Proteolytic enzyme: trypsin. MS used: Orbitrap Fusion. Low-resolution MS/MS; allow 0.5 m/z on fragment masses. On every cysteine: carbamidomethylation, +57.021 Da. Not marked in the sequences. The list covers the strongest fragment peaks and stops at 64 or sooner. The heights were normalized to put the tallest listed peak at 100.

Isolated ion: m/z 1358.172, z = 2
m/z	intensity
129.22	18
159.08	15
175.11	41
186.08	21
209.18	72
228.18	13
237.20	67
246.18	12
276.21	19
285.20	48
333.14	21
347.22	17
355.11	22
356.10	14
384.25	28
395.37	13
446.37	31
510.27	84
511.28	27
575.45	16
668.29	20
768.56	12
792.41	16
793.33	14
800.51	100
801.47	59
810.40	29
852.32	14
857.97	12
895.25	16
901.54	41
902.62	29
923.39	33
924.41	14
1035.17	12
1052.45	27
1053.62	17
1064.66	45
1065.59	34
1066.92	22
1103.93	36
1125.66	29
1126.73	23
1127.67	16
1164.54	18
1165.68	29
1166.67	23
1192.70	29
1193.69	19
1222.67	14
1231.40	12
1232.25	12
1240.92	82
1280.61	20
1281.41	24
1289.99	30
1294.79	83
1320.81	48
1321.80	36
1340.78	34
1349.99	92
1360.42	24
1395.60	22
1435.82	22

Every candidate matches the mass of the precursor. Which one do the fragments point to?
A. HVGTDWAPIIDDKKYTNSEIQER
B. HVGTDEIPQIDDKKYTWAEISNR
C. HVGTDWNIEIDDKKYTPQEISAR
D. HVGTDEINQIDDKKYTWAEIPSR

C fits best. Matches among the b and y ions: 8 for A, 8 for B, 22 for C and 8 for D.

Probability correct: 99%
Explained peaks: {"800.51": "y7", "510.27": "b5", "209.18": "a2", "237.20": "b2", "801.47": "y7 iso1", "1320.81": "y11", "1064.66": "y9", "175.11": "y1", "901.54": "y8", "1321.80": "y11 iso1", "1103.93": "y18++", "1065.59": "y9 iso1", "923.39": "b8", "446.37": "y4", "1289.99": "y22++", "810.40": "b7", "1165.68": "b10", "902.62": "y8 iso1", "1192.70": "y10", "511.28": "b5 iso1", "1052.45": "b9", "1166.67": "b10 iso1", "1395.60": "b12", "1435.82": "y12", "333.14": "y3", "668.29": "a6", "1280.61": "b11", "1193.69": "y10 iso1", "276.21": "b3-H2O", "1053.62": "b9 iso1", "792.41": "b7-H2O", "575.45": "y5", "159.08": "imm W", "924.41": "b8 iso1", "228.18": "y2-H2O", "395.37": "b4", "246.18": "y2"}